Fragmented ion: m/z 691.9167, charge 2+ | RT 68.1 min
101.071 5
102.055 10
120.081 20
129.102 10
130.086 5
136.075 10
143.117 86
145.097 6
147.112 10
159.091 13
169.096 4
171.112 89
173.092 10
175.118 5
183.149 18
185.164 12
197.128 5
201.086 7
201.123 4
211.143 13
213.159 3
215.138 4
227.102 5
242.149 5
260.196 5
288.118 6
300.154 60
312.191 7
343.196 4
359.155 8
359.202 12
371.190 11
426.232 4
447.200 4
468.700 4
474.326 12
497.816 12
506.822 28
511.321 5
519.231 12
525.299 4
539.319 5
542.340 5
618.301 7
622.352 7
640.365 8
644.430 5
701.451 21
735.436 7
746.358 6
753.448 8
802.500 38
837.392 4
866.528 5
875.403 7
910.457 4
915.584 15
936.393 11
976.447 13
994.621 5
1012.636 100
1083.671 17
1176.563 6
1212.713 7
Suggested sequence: GIEAPLTGGITLLK
P(correct): 0.99
Next best: -
Calculated monoisotopic mass: 1381.8181 Da
Error: +0.6 ppm
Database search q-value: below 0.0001
From protein: Uncharacterized protein LOC116300887 (LOC116300887, A0A6P8IGA9)
Residues: 143-156
Fragment annotation: 102.055 imm(E), 129.102 y1-18, 130.086 y1-17, 143.117 a2, 147.112 y1, 169.096 int AP, 171.112 b2, 173.092 int EA-28, 183.149 int PL-28, 197.128 int LT-18, 201.086 int EA, 211.143 int PL, 215.138 int LT, 260.196 y2, 300.154 b3, 312.191 int PLT, 343.196 a4, 371.190 b4, 426.232 int PLTGG, 474.326 y4, 497.816 y10-18(2+), 506.822 y10(2+), 539.319 int PLTGGI, 542.340 y11(2+), 644.430 y6, 701.451 y7, 802.500 y8, 915.584 y9, 994.621 y10-18, 1012.636 y10, 1083.671 y11, 1212.713 y12

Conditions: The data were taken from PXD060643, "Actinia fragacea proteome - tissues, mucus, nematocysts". Taxon: Actinia fragacea. The peptides result from digestion with trypsin. The instrument in this experiment was Q Exactive HF.